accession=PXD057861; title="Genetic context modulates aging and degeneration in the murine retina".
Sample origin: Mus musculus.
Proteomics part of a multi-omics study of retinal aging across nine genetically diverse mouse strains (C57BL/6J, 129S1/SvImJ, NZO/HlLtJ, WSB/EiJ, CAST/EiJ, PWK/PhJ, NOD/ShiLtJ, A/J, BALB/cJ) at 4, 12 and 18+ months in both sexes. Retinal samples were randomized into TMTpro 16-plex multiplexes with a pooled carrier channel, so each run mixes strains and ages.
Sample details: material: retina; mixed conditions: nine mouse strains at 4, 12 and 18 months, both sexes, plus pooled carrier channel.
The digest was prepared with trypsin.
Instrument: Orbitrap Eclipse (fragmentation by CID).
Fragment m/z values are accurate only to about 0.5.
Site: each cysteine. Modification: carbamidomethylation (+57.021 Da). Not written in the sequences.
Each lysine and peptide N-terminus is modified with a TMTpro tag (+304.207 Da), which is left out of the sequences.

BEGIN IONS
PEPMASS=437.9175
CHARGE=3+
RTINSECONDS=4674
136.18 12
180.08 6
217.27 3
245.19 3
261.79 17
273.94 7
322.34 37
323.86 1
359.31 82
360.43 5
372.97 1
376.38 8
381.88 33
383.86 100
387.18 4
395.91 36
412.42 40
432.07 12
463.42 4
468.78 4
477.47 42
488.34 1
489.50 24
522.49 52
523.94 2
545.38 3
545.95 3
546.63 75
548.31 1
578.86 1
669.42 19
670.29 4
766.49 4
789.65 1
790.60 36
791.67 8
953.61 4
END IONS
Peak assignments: [(383.86, "y6 2+"), (359.31, "y3"), (546.63, "b3"), (522.49, "y4"), (477.47, "b6 2+"), (412.42, "y7 2+"), (322.34, "b4 2+"), (790.60, "b5"), (395.91, "b5 2+"), (489.50, "b2"), (669.42, "y5"), (261.79, "y4 2+"), (432.07, "precursor-H2O 3+"), (136.18, "Imm-Y"), (376.38, "b1"), (791.67, "b5 iso1"), (273.94, "b3 2+"), (360.43, "y3 iso1"), (766.49, "y6"), (670.29, "y5 iso1"), (953.61, "b6"), (245.19, "y2-NH3")]
Possible sequences: {"ALGPFYPSR": 0.99}
Precursor mass error: -0.1 ppm
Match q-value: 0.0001
From protein: Alpha-crystallin A chain (Cryaa, P24622)
Position in protein: 13-21
Order not fixed by the main ion series: P7-R9